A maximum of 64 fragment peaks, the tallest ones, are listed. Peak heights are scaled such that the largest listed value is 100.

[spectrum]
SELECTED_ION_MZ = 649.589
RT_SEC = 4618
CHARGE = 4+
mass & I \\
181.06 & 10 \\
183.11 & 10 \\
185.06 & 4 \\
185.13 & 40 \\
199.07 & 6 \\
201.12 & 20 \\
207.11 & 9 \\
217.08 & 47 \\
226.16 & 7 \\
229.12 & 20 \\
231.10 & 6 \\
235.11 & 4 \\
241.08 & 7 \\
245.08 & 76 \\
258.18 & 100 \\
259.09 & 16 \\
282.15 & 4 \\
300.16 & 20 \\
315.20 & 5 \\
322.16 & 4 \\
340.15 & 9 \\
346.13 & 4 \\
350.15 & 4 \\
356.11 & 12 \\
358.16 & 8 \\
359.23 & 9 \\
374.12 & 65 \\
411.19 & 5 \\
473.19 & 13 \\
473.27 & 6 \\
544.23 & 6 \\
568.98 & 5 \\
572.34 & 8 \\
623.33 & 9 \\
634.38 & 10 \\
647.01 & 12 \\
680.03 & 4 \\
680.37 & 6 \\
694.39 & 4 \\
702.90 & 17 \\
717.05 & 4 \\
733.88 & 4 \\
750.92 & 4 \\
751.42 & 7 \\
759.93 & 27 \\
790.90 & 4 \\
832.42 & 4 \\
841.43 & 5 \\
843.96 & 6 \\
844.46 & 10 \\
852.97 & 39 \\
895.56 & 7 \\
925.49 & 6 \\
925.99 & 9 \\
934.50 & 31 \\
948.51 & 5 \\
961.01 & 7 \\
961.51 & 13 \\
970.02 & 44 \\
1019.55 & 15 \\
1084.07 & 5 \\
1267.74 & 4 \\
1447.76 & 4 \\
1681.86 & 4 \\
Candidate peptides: no peptide assigned

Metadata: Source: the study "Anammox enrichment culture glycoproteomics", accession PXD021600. Organisms in this study: Candidatus Kuenenia stuttgartensis and Candidatus Brocadia sapporoensis. Recorded for this sample: material: enrichment culture biomass. Proteins were proteolysed with trypsin. Peptides were fragmented with HCD and the spectra were recorded on Q Exactive.